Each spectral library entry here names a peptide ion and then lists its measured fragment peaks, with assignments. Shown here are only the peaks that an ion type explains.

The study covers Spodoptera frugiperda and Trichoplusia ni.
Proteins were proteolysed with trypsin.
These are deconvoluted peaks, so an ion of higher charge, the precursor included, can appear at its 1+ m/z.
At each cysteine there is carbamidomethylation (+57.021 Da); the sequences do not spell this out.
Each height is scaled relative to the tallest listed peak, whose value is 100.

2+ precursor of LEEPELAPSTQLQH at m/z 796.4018
110.071 14 H immonium
141.102 17 int AP-CO
156.077 32 y1
169.097 13 int AP
199.107 22 int EP-CO
209.092 8 int EP-H2O
215.139 48 a2
227.102 64 int EP
230.113 4 int TQ
241.081 5 int EE-H2O
242.150 4 int QL
243.134 63 b2
259.091 9 int EE
266.124 7 y2-H2O
267.108 12 y2-NH3
338.133 29 int EEP-H2O
340.186 48 int PEL
356.144 4 int EEP
372.177 12 b3
397.220 12 y3
411.223 19 int PELA
414.197 16 int PSTQ
451.218 12 b4-H2O
508.253 4 y4-NH3
527.282 17 int PSTQL
626.329 8 y5
655.339 22 int PSTQLQ
695.348 4 y6-H2O
713.358 10 y6
793.388 7 y7-NH3
810.409 100 y7
863.431 4 y8-H2O
881.445 29 y8
994.530 12 y9
1220.626 19 y11
Confidence in the match: 99%

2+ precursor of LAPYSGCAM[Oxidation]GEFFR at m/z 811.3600
120.081 55 F immonium
133.043 9 C(cam) immonium
136.076 65 Y immonium
157.134 20 a2
158.092 6 y1-NH3
175.119 37 y1
185.129 12 b2
348.156 20 int PYS
469.256 15 y3
655.320 22 y5
738.358 16 y6-CH4SO
802.348 7 y6
809.391 24 y7-CH4SO
873.392 14 y7
969.428 12 y8-CH4SO
1026.445 36 y9-CH4SO
1033.423 7 y8
1090.446 20 y9
1113.478 100 y10-CH4SO
1177.475 51 y10
1276.542 33 y11-CH4SO
1340.539 18 y11
1373.595 36 y12-CH4SO
1419.584 8 y12-H2O
1437.588 19 y12
Confidence in the match: 99%